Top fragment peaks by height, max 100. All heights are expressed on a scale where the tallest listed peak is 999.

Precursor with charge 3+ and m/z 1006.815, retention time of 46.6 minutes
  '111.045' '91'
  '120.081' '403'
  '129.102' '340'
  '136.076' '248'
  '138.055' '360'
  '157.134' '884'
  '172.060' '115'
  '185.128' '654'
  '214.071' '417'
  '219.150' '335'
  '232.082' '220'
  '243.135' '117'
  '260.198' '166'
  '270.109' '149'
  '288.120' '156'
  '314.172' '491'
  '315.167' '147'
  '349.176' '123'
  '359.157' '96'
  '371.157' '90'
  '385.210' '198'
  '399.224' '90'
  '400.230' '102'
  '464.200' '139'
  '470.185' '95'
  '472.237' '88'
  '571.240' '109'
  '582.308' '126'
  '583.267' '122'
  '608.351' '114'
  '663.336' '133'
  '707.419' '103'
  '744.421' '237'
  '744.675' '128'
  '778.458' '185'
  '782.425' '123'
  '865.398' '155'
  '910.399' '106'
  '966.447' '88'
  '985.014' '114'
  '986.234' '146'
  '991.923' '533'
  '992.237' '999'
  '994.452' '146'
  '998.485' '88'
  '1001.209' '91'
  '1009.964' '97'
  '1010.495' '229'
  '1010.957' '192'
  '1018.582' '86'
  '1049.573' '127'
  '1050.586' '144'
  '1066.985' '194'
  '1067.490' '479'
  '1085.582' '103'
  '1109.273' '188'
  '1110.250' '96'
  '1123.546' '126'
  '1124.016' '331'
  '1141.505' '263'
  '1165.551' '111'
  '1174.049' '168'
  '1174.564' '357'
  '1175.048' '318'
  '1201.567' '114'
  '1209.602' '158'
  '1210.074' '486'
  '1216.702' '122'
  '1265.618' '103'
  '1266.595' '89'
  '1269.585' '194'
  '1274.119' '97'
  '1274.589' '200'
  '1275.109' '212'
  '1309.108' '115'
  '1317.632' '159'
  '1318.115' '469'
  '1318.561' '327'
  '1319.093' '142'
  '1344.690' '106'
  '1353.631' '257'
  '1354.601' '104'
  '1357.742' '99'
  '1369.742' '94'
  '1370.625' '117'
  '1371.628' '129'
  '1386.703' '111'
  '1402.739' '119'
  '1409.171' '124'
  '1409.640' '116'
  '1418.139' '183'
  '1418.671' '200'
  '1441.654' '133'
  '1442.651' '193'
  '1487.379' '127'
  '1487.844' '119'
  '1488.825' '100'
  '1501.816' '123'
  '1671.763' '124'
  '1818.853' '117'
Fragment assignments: 120.08 immonium F; 129.10 y_1-H2O; 157.13 a_2; 185.13 b_2; 270.11 EAS-H2O internal; 288.12 EAS internal; 314.17 b_3; 315.17 INS internal; 349.18 y_3; 359.16 ASEA internal; 385.21 b_4; 464.20 y_4; 472.24 b_5; 583.27 b_6-H2O; 663.34 y_6; 865.40 y_8; 966.45 y_17(2+); 1009.96 y_18(2+); 1066.99 y_19(2+); 1067.49 y_19(2+) iso1; 1123.55 y_20(2+); 1141.51 y_10; 1165.55 y_21-NH3(2+); 1174.05 y_21(2+); 1269.59 y_11; 1309.11 y_24-NH3(2+); 1317.63 y_24(2+); 1370.63 y_12; 1371.63 y_12 iso1; 1441.65 y_13; 1442.65 y_13 iso1; 1671.76 y_15
First choice: AIEASEATINSLFTEATQFESDAKDSDK, very likely
Elemental formula: C128H200N32O52
Calculated mass: 3017.3989 Da
Backbone bonds with an ion: 18 of 27
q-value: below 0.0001
From protein: Periplasmic chaperone PpiD (Celly_0796, F0RCF1)
Protein positions: 461-488
Protein's organism: Cellulophaga lytica
Stretches of unproven order: A1-I2, E6-A7, L12-F13, T14-E15, F19-E20, S21-D22, A23-K24, S26-K28

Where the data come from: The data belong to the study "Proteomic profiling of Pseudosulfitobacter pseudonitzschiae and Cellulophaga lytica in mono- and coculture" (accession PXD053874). The study covers Cellulophaga lytica and Pseudosulfitobacter pseudonitzschiae. Sample conditions: material: cells from agar colonies; medium: RMAR agar (1.2% agar). Proteolysis: trypsin. Acquisition: HCD on Orbitrap Exploris 480.